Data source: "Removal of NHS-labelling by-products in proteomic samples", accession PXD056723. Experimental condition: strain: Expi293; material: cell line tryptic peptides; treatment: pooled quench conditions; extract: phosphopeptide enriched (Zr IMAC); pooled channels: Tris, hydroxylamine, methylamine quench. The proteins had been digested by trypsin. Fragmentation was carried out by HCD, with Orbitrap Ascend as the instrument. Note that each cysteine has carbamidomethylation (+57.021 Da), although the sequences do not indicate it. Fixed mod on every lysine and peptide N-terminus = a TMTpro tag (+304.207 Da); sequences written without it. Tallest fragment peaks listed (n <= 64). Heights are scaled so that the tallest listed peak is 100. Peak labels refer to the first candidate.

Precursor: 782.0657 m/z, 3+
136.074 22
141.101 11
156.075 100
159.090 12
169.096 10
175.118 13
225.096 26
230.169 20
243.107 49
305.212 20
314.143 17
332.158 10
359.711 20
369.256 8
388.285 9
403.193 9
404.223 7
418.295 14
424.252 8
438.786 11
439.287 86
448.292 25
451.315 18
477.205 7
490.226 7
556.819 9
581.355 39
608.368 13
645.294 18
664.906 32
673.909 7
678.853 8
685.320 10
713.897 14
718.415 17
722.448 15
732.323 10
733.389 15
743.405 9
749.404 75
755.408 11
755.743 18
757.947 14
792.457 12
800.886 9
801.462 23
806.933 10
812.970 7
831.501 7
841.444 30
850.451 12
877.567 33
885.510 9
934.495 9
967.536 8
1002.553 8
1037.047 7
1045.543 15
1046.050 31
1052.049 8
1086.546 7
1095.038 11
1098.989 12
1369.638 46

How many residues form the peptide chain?
It has 16 residues.

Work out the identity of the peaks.
156.075 [y1]; 243.107 [y2]; 314.143 [y3]; 477.205 [y4]; 645.294 [y6]; 732.323 [y7]; 1369.638 [y13]; 685.320 [y13²⁺]; 369.256 [b1²⁺]; 713.897 [b8²⁺]; 806.933 [b9²⁺]; 850.451 [b10²⁺]; 934.495 [b12²⁺]; 225.096 [y2-H2O]; 877.567 [b3-H3PO4]; 439.287 [b3-H3PO4²⁺]; 608.368 [b7-H3PO4²⁺]; 664.906 [b8-H3PO4²⁺]; 757.947 [b9-H3PO4²⁺]; 801.462 [b10-H3PO4²⁺]; 841.444 [b10-H2O²⁺]; 885.510 [b12-H3PO4²⁺]; 1002.553 [b14-H3PO4²⁺]; 1086.546 [b15-NH3²⁺]; 749.404 [parent-H3PO4³⁺]; 141.101 [internal-PA-CO]; 169.096 [internal-PA]; 332.158 [internal-PAY]; 403.193 [internal-PAYA]; 490.226 [internal-PAYAS]; 136.074 [imm Y]; 159.090 [imm W]; 305.212 [whole tag]

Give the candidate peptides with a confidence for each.
KAS[+79.9663]PPSGLWSPAYASH
Conf.: 98%